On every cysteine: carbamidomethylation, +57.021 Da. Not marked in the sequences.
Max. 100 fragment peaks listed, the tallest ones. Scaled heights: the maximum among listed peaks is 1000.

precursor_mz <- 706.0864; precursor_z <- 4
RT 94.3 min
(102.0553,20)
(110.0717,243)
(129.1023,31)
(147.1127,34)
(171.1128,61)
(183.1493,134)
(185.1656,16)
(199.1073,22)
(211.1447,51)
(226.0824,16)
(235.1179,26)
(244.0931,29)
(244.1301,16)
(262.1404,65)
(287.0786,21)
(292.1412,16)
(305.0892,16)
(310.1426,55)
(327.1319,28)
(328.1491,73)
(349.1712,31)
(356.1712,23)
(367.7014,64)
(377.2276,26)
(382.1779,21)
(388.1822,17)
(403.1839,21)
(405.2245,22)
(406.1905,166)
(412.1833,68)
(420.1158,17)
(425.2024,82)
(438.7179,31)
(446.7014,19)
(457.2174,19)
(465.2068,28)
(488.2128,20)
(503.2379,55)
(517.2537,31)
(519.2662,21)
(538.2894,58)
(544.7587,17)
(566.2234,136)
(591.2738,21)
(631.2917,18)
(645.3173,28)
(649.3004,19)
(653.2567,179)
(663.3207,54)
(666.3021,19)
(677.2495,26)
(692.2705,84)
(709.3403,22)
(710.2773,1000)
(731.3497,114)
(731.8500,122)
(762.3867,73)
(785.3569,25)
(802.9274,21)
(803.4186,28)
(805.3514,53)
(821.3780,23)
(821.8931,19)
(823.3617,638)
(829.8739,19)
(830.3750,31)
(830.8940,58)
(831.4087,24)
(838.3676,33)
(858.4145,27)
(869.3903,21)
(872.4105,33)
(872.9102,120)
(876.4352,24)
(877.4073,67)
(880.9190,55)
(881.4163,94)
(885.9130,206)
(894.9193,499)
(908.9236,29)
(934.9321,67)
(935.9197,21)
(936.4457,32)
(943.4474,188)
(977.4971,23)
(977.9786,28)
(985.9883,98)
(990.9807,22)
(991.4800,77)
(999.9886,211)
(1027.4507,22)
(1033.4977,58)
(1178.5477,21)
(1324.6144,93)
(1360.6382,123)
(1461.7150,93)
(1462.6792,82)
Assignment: no confident match

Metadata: Proteins were proteolysed with trypsin. The data come from Q Exactive.